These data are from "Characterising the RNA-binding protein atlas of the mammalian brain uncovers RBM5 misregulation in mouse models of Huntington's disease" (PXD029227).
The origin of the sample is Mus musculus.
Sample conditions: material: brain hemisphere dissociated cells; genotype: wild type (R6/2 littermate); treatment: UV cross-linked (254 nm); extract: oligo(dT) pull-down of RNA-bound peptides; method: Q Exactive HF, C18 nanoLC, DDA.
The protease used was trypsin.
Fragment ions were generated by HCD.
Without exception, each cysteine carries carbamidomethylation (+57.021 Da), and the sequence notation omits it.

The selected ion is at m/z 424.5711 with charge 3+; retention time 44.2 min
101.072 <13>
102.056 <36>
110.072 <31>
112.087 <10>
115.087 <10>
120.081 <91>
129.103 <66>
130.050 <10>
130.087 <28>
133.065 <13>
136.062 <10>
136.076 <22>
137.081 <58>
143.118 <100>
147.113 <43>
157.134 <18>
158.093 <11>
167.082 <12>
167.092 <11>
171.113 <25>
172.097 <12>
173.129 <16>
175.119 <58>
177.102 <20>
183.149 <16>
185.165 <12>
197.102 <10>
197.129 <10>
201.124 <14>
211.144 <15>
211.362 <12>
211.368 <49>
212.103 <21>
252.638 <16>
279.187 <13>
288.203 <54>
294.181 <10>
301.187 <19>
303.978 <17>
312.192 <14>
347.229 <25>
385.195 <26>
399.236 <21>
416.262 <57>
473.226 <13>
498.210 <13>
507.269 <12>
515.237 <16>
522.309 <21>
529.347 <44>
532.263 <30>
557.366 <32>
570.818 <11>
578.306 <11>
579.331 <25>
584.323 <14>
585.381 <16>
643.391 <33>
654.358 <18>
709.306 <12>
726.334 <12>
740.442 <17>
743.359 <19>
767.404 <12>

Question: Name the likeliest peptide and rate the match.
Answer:
* NNRFPNLQLR: 99%

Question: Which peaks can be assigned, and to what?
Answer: immonium Q at 101.072, immonium R-NH3 at 112.087, immonium F at 120.081, y1-NH3 at 158.093, y1 at 175.119, y2 at 288.203, b3 at 385.195, y3-NH3 at 399.236, y3 at 416.262, b4-NH3 at 515.237, y8++ at 522.309, y4 at 529.347, b4 at 532.263, y9-NH3++ at 570.818, y9++ at 579.331, y5 at 643.391, b6-NH3 at 726.334, y6 at 740.442, b6 at 743.359